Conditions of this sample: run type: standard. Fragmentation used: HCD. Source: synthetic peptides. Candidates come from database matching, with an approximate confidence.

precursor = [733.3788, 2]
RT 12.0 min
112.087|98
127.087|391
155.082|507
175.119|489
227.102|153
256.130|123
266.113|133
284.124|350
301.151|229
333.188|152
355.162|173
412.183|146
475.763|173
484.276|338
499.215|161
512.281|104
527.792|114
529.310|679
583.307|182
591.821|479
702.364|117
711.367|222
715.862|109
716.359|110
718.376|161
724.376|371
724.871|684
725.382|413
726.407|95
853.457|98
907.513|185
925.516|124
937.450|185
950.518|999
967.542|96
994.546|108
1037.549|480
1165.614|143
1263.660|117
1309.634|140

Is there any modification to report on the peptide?
No.

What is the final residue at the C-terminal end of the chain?
Arginine [R].

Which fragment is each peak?
- 950.518: y9-NH3
- 724.871: prec-NH3^2+
- 529.310: y5
- 155.082: b2
- 175.119: y1
- 1037.549: y10-NH3
- 591.821: y11^2+
- 127.087: a2
- 724.376: prec-H2O^2+
- 284.124: b3
- 484.276: y9^2+
- 937.450: b9
- 583.307: y11-NH3^2+
- 475.763: y9-NH3^2+
- 355.162: internal PEQ
- 499.215: b5
- 227.102: internal PE
- 333.188: y3
- 412.183: b4
- 1165.614: y11-NH3
- 266.113: b3-H2O
- 256.130: a3
- 527.792: y10^2+
- 512.281: y5-NH3
- 112.087: imm(R-NH3)
- 853.457: y8-NH3
- 967.542: y9

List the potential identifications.
GPEQSPQGRPVGTR, 0.99

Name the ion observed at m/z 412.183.
Ion b4 is the peak at m/z 412.183: the first 4 residues (GPEQ), charge 1+.

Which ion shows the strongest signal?
m/z 950.518 corresponds to y9-NH3, i.e. the last 9 residues (PQGRPVGTR), charge 1+ after loss of ammonia.